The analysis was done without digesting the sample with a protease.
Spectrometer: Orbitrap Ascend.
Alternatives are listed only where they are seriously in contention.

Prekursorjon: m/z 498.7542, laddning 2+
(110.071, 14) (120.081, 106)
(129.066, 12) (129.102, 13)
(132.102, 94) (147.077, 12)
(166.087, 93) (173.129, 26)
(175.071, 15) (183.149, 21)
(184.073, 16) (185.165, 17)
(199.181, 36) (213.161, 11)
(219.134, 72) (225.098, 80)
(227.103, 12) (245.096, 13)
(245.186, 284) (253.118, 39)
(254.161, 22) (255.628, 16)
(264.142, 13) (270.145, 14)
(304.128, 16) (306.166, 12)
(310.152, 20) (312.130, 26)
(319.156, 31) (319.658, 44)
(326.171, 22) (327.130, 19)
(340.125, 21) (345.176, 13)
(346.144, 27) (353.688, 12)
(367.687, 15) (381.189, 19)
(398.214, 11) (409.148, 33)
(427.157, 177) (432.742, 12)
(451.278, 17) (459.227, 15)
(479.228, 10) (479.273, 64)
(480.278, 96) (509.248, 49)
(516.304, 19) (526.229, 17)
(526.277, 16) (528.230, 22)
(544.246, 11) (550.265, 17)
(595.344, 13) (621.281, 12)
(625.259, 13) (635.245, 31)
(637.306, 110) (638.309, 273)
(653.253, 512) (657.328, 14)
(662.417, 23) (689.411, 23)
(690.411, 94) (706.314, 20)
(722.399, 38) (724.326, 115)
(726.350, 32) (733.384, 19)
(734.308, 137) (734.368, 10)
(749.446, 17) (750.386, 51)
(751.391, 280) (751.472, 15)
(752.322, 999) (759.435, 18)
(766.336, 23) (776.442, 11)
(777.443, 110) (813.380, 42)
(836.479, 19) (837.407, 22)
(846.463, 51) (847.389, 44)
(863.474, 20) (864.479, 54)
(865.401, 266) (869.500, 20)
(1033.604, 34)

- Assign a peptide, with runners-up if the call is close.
  SHSDPEVLI, 0.99

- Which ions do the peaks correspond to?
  [(110.071, "imm(H)"), (132.102, "y1"), (185.165, "internal VL-CO"), (213.161, "internal VL"), (225.098, "b2"), (227.103, "internal PE"), (245.186, "y2"), (312.130, "b3"), (326.171, "internal PEV"), (327.130, "b6++"), (340.125, "internal HSD"), (409.148, "b4-H2O"), (427.157, "b4"), (625.259, "a6"), (635.245, "b6-H2O"), (653.253, "b6"), (724.326, "a7"), (734.308, "b7-H2O"), (752.322, "b7"), (837.407, "a8"), (847.389, "b8-H2O"), (865.401, "b8")]

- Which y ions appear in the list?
  y1 and y2.